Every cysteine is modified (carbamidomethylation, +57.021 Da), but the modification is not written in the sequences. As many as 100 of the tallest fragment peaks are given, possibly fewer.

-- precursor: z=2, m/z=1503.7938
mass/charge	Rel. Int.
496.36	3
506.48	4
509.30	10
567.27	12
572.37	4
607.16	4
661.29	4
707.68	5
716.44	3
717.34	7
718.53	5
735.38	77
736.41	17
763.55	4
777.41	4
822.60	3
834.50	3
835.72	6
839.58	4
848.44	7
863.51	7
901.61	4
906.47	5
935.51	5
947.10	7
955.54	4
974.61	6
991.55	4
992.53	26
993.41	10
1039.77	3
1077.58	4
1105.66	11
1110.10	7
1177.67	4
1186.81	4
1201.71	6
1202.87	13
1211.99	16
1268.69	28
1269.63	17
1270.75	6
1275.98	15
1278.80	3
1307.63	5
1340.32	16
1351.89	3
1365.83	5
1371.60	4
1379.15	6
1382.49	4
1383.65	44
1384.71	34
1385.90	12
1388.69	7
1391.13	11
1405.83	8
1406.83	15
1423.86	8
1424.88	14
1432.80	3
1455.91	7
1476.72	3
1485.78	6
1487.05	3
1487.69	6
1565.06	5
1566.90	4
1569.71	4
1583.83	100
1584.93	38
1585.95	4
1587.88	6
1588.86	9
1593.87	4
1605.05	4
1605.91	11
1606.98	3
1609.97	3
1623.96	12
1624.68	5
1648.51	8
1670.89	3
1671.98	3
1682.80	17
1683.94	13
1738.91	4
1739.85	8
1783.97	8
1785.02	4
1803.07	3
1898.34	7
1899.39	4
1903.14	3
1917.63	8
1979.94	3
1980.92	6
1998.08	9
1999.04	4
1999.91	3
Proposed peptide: ILTEQPVINTNTVSIDYLGSLPEGTFGK
Confidence: 99%
Alternative assignments: none in contention
Mods: none
Calculated mass: 3005.5597 Da
Error: +4.4 ppm
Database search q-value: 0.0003
Neutral mass: 3005.573 Da
Peak annotations:
y5+ 509.30
y7+ 735.38
y8+ 848.44
y9+ 935.51
y10+ 992.53
y11+ 1105.66
y12+ 1268.69
y13+ 1383.65
y15+ 1583.83
y16+ 1682.80
y17+ 1783.97
y23++ 1211.99
y24++ 1275.98
y25++ 1340.32
y26++ 1391.13
b13+ 1423.86
b15+ 1623.96
b16+ 1738.91
y7-H2O+ 717.34
y10-H2O+ 974.61
y19-H2O+ 1980.92
y23-H2O++ 1202.87
b5-H2O+ 567.27
b7-H2O+ 763.55
b9-NH3+ 991.55
b12-NH3+ 1307.63
b13-H2O+ 1405.83
b13-NH3+ 1406.83
b15-H2O+ 1605.91
b18-NH3+ 1998.08
y7+ isotope 736.41
y10+ isotope 993.41
y12+ isotope 1269.63
y13+ isotope 1384.71
y15+ isotope 1584.93
y16+ isotope 1683.94
y17+ isotope 1785.02

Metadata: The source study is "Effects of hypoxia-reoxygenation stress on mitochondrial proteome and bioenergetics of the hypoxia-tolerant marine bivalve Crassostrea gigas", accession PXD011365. The biological material was derived from Magallana gigas. Conditions of this sample: material: gill mitochondria; extract: phosphoprotein-enriched mitochondrial proteins. Peptides were generated by digestion with trypsin. MS2 resolution: low (0.5 m/z tolerance).